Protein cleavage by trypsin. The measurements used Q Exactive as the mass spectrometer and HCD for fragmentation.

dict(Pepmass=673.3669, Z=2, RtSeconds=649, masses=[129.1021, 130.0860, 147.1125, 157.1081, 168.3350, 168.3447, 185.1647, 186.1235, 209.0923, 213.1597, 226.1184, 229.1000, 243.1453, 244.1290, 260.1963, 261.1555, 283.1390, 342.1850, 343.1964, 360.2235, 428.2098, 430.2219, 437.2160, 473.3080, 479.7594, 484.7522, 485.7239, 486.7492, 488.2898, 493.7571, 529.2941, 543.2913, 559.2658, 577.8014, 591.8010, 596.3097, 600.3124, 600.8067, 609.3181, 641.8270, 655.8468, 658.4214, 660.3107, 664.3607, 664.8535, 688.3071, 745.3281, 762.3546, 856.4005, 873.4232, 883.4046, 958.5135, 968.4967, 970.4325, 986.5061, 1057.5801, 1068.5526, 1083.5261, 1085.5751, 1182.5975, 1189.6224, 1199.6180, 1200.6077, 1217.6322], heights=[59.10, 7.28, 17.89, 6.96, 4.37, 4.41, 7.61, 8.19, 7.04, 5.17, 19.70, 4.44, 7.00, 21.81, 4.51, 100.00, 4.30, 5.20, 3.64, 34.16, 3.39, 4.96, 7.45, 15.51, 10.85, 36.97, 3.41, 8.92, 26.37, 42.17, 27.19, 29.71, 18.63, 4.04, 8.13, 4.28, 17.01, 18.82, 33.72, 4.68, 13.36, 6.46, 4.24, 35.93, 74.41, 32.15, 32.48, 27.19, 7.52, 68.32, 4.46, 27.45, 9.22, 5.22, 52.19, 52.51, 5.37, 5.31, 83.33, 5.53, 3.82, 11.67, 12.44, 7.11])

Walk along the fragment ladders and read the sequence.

The neutral mass calculated from the precursor m/z 673.3669 and charge 2+ is 1344.719 Da.

The y ladder begins at 19.018 (water plus a proton) and is read from the C-terminus:
y1 147.1125: +128.0947 = K
y2 261.1555: +114.0430 = N
y3 360.2235: +99.0680 = V
y4 473.3080: +113.0845 = L/I
y6 658.4214: +185.1134 = a gap, perhaps G + K
y? 1189.6224: +531.2010 = a gap that this step does not resolve
Gap from the last y ion to MH+: 156.10 = R

For the b series, read from the N-terminus and start from a proton (1.007):
b? 430.2219: +429.2146 = a gap that this step does not resolve
b? 559.2658: +129.0439 = E
b? 688.3071: +129.0413 = E
b? 745.3281: +57.0210 = G
b? 873.4232: +128.0951 = K
b? 986.5061: +113.0829 = L/I
b? 1085.5751: +99.0690 = V
b? 1199.6180: +114.0429 = N
Whole peptide (MH+, less water) minus the last b ion: 128.10 = K

b 430.2219 plus y 1189.6224 differs from the neutral mass plus two protons by 273.11 = a gap, perhaps C(+57.02) + L/I, or S + W

Together the steps give R[273.11 Da]EEGKLVNK, with each open stretch written as its mass. L = Leu or Ile.

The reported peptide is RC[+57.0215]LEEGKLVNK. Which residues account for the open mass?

273.11: C[+57.0215]L, 273.115 by calculation
Calculated mass 1344.718 Da; observed 1344.719 Da.

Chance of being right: 99%
Annotated peaks: [(129.1021, "y1-18"), (130.0860, "y1-17"), (147.1125, "y1"), (185.1647, "int. LV-28"), (186.1235, "int. GK"), (213.1597, "int. LV"), (243.1453, "y2-18"), (244.1290, "y2-17"), (261.1555, "y2"), (343.1964, "y3-17"), (360.2235, "y3"), (428.2098, "b7-18^2"), (430.2219, "b3"), (437.2160, "b7^2"), (473.3080, "y4"), (484.7522, "b8-18^2"), (493.7571, "b8^2"), (543.2913, "b9^2"), (559.2658, "b4"), (591.8010, "b10-17^2"), (600.3124, "b10^2"), (658.4214, "y6"), (660.3107, "a5"), (664.3607, "p-18^2"), (664.8535, "p-17^2"), (688.3071, "b5"), (745.3281, "b6"), (856.4005, "b7-17"), (873.4232, "b7"), (958.5135, "a8"), (968.4967, "b8-18"), (986.5061, "b8"), (1057.5801, "a9"), (1068.5526, "b9-17"), (1085.5751, "b9"), (1182.5975, "b10-17"), (1189.6224, "y10"), (1199.6180, "b10")]